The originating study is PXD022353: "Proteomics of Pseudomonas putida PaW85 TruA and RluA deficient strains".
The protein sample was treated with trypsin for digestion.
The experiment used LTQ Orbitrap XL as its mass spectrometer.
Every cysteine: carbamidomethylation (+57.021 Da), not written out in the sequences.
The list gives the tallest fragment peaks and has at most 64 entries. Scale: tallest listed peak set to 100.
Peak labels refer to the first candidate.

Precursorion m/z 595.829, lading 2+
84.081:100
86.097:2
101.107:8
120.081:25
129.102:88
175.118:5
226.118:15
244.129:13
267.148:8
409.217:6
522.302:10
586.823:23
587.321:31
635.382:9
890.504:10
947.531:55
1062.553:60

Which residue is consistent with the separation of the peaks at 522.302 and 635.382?
Difference 113.080, in line with leucine or isoleucine (L/I) (residue mass 113.084).

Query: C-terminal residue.
Arginine (R)

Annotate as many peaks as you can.
imm(K-NH3) = 84.08 | imm(L/I) = 86.10 | a(1) = 101.11 | imm(F) = 120.08 | y(1) = 175.12 | b(2)-H2O = 226.12 | b(2) = 244.13 | y(3) = 409.22 | y(4) = 522.30 | precursor-H2O 2+ = 586.82 | precursor-NH3 2+ = 587.32 | y(5) = 635.38 | y(8) = 890.50 | y(9) = 947.53 | y(10) = 1062.55

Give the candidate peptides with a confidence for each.
#1 KDGPSALIFSR | 99%